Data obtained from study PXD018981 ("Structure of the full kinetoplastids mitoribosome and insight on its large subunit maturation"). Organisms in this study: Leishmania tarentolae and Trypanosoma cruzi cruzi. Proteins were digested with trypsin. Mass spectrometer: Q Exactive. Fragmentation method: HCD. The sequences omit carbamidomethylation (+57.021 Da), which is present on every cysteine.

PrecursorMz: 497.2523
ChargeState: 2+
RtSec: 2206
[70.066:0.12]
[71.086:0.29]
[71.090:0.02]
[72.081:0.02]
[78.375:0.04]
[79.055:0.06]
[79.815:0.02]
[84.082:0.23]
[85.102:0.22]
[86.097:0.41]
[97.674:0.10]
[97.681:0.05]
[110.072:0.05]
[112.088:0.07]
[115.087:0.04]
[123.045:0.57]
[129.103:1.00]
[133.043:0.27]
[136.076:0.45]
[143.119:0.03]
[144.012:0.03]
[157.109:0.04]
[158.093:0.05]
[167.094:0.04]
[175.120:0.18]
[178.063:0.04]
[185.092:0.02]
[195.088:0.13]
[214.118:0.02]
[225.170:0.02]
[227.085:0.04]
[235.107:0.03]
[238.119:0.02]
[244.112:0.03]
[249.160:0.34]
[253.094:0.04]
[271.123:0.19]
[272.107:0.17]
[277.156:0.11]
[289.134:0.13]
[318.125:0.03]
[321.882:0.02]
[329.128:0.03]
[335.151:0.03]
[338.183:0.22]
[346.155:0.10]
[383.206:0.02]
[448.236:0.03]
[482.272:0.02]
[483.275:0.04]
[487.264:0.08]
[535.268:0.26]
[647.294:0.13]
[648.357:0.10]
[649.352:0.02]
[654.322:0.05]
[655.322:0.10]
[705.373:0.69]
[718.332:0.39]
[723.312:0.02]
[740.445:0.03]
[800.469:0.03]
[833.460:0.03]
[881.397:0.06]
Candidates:
1. CKGISLCR	very strong
Mods: only the fixed ones; Calculated monoisotopic mass: 992.4896 Da; Error: +0.5 ppm; Explained intensity: 36%; Backbone bonds with an ion: 6 of 7; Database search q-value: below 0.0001; Species: Leishmania tarentolae; Observed mass: 992.490 Da
Assignments:
| m/z | ion |
|---|---|
| 84.082 | K-NH3 immonium |
| 86.097 | L/I immonium |
| 112.088 | R-NH3 immonium |
| 133.043 | a1 |
| 157.109 | y1-H2O |
| 158.093 | y1-NH3 |
| 175.120 | y1 |
| 271.123 | b2-H2O |
| 272.107 | b2-NH3 |
| 289.134 | b2 |
| 318.125 | y2-NH3 |
| 329.128 | b3-NH3 |
| 335.151 | y2 |
| 346.155 | b3 |
| 448.236 | y3 |
| 535.268 | y4 |
| 648.357 | y5 |
| 705.373 | y6 |
Apparently also in the isolation window: LYACSPQR (2+), giving b2 277.156, y4 487.264, y5 647.294, y6 718.332, y7 881.397